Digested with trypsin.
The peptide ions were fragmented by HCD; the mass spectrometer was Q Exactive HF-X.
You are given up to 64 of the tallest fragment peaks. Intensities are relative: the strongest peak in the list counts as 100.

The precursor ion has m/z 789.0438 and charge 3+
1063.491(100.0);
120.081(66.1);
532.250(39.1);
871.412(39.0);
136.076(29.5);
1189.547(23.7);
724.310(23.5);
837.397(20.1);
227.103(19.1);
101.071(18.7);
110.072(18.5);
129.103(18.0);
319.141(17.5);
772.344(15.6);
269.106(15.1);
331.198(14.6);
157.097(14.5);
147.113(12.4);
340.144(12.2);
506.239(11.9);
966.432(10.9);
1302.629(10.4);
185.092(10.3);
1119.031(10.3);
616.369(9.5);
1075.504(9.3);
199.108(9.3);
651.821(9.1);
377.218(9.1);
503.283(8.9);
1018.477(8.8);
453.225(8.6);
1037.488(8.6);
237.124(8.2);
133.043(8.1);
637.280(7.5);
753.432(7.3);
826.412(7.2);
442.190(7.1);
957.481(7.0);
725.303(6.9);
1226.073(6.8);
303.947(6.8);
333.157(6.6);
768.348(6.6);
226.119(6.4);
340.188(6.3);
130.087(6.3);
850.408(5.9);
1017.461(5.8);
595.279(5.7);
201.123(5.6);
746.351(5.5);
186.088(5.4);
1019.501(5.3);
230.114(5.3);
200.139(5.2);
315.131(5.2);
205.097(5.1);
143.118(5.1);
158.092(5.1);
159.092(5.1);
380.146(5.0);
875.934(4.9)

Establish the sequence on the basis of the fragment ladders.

Neutral mass 2364.110 Da (precursor m/z 789.0438, 3+).

y series, C-terminal end first, starting from the mass of water plus a proton (19.018):
y1 147.113: +128.095 = K
y? 506.239: +359.126 = a stretch of undetermined residues
y? 637.280: +131.041 = M
y? 724.310: +87.030 = S
y? 837.397: +113.087 = L/I
y? 966.432: +129.035 = E
y? 1063.491: +97.059 = P
Last y -> MH+ (whole peptide): 1301.63 = a stretch of undetermined residues

Take a proton (1.007) as the start and read the b series from the N-terminus:
b2 269.106: +268.099 = maybe H + M; order not shown
b3 340.144: +71.038 = A
b4 453.225: +113.081 = L/I
b? 772.344: +319.119 = a stretch of undetermined residues
b? 871.412: +99.068 = V
b? 1018.477: +147.065 = F
b? 1075.504: +57.027 = G
b? 1189.547: +114.043 = N
b? 1302.629: +113.082 = L/I

These singly charged ions give only part of the sequence: [268.099]AL[319.119]VFGNLPELSM[359.126]K. Any L could be I.

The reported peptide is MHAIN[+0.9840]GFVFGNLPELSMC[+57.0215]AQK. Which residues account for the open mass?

MH accounts for the 268.099 gap (calc. 268.099).
N[+0.9840]GF accounts for the 319.119 gap (calc. 319.117).
C[+57.0215]AQ accounts for the 359.126 gap (calc. 359.126).
Its calculated mass is 2364.106 Da, and the precursor gives 2364.110.

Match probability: 95%
Labelled peaks: immonium Q at 101.071 | immonium H at 110.072 | immonium F at 120.081 | y1-H2O at 129.103 | y1-NH3 at 130.087 | immonium C(cam) at 133.043 | y1 at 147.113 | internal-PE-CO at 199.108 | internal-LS at 201.123 | internal-GF at 205.097 | internal-PE at 227.103 | b2 at 269.106 | y5 2+ at 319.141 | b3 at 340.144 | internal-LPE at 340.188 | b4 at 453.225 | y4 at 506.239 | y9 2+ at 532.250 | b11 2+ at 595.279 | y5 at 637.280 | b12 2+ at 651.821 | y6 at 724.310 | b7 at 772.344 | y7 at 837.397 | b8 at 871.412 | y8 at 966.432 | b9 at 1018.477 | y9 at 1063.491 | b10 at 1075.504 | b11 at 1189.547 | b12 at 1302.629